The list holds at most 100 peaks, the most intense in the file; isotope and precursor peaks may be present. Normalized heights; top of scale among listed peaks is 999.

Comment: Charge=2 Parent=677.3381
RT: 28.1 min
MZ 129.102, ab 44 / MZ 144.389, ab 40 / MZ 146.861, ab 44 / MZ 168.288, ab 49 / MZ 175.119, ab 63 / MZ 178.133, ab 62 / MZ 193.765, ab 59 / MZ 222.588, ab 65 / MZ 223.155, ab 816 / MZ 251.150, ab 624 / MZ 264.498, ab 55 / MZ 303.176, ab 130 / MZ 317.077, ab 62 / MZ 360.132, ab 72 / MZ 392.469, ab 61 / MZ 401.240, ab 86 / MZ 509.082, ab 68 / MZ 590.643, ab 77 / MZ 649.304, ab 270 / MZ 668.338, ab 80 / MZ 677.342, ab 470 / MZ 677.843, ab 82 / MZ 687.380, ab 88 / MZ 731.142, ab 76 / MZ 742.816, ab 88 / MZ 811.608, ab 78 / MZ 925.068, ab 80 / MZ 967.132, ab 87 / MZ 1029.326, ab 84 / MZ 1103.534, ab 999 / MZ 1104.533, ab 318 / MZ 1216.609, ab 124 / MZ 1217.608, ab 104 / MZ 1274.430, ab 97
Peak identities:
| m/z | ion |
|---|---|
| 175.119 | y1 +R |
| 303.176 | y2 +Q |
| 687.380 | y6 |
| 1103.534 | y10 |
| 1216.609 | y11 +I |
| 251.150 | b2 +HI |
| 649.304 | b6-H2O |
| 223.155 | a2 |
| 668.338 | precursor-H2O 2+ |
| 677.342 | precursor 2+ |
| 677.843 | precursor 2+ M+1 |
| 1104.533 | y10 M+1 |
| 1217.608 | y11 M+1 |
Interpretation: HIDETAAALEQR - strong
Modified residues: none; Elemental formula: C56H92N18O21; Calculated mass: 1352.6684 Da; Cleavages seen: 5 of 11; Order not fixed by the main ion series: D3-A6, A7-E10

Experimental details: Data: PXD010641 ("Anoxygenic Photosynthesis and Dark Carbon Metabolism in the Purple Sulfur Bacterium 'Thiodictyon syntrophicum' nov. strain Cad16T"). Source species: Candidatus Thiodictyon syntrophicum str. Cad16. Sample details: strain: Cad16T; genome: GCA_002813775.1; material: cells from in situ dialysis bag culture; medium: autotrophic Pfennig's medium II; setting: Lake Cadagno chemocline, in situ. The proteins underwent trypsin digestion. These are HCD spectra acquired on Q Exactive.